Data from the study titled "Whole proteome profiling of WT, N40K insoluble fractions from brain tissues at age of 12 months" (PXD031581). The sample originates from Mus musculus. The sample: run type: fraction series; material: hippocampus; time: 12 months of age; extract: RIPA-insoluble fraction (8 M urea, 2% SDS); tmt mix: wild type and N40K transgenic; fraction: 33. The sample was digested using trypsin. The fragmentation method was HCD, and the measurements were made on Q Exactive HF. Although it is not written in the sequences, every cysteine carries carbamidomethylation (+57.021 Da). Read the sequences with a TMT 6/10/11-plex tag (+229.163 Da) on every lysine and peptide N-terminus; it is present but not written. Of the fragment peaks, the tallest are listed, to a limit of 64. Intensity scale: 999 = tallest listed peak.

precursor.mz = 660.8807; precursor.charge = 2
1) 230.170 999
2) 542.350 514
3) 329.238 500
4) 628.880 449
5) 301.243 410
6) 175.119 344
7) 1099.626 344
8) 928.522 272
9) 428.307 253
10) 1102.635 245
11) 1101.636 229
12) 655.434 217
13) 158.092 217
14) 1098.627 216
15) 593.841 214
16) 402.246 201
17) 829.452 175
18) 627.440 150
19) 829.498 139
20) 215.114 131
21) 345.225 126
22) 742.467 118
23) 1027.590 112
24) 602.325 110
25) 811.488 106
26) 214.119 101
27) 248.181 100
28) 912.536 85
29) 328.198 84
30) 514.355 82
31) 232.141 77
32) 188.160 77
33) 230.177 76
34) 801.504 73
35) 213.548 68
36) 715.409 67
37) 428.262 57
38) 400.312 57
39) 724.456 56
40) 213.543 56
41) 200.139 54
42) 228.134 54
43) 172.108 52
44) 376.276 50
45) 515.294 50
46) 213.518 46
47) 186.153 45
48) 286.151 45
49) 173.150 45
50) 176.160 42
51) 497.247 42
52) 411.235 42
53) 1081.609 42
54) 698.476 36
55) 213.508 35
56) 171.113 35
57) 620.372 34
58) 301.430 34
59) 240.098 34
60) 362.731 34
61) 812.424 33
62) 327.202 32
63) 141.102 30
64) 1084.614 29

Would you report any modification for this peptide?
Yes, record oxidation on M7.

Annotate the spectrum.
175.119 (y1), 232.141 (y2), 345.225 (y3), 329.238 (b1), 428.307 (b2), 542.350 (b3), 655.434 (b4), 742.467 (b5), 829.498 (b6), 158.092 (y1-NH3), 215.114 (y2-NH3), 328.198 (y3-NH3), 428.262 (y4-CH4SO), 515.294 (y5-CH4SO), 602.325 (y6-CH4SO), 715.409 (y7-CH4SO), 829.452 (y8-CH4SO), 928.522 (y9-CH4SO), 724.456 (b5-H2O), 811.488 (b6-H2O), 912.536 (b7-CH4SO), 301.243 (a1), 400.312 (a2), 514.355 (a3), 627.440 (a4), 801.504 (a6), 628.880 (precursor-CH4SO²⁺), 327.202 (int(VNI)), 230.170 (cleaved tag)

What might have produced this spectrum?
- VVNISSM[+15.9949]LGR (near certain)

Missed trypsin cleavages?
The peptide contains none.